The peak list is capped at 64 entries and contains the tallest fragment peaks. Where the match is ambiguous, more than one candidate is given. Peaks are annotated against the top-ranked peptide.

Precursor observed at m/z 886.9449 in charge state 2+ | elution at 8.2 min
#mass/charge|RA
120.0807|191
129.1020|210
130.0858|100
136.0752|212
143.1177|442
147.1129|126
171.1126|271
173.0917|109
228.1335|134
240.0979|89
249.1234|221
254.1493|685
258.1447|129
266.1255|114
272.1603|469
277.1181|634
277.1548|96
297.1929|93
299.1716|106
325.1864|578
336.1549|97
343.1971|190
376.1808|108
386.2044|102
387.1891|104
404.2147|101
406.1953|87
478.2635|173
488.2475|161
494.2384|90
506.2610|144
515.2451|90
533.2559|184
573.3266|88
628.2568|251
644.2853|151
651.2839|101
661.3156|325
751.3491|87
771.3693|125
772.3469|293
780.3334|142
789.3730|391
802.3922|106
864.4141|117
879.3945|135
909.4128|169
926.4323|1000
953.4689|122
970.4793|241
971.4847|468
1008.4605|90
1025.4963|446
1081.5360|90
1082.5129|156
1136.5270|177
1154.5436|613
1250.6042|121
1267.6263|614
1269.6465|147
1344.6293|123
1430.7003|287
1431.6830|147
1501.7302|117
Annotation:
y1-H2O 129.1020
y1-NH3 130.0858
Y immonium 136.0752
a2 143.1177
y1 147.1129
b2 171.1126
internal-TA 173.0917
b3-H2O 254.1493
y2-H2O 258.1447
internal-HQ 266.1255
b3 272.1603
internal-YL 277.1548
b4-H2O 325.1864
internal-TAY 336.1549
b4 343.1971
y3-H2O 386.2044
y3-NH3 387.1891
y3 404.2147
internal-YLE 406.1953
a5 478.2635
b5-H2O 488.2475
internal-EVHQ 494.2384
b5 506.2610
y4-H2O 515.2451
y4 533.2559
y5-NH3 644.2853
y5 661.3156
y6-H2O 771.3693
y6-NH3 772.3469
y6 789.3730
y7-NH3 909.4128
y7 926.4323
y8 1025.4963
y9-H2O 1136.5270
y9 1154.5436
y10-NH3 1250.6042
y10 1267.6263
y11 1430.7003
y12 1501.7302
Ranking:
1. GLTAYLEVHQQEQEK 0.99
Modifications: none
Chemical formula: C77H121N21O27
Theoretical neutral mass: 1771.8741 Da
Error: +0.7 ppm
Intensity explained: 70%

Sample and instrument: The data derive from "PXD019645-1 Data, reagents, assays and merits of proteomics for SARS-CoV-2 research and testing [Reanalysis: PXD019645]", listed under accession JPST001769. Peptides were generated by digestion with trypsin. The data come from Orbitrap Fusion Lumos.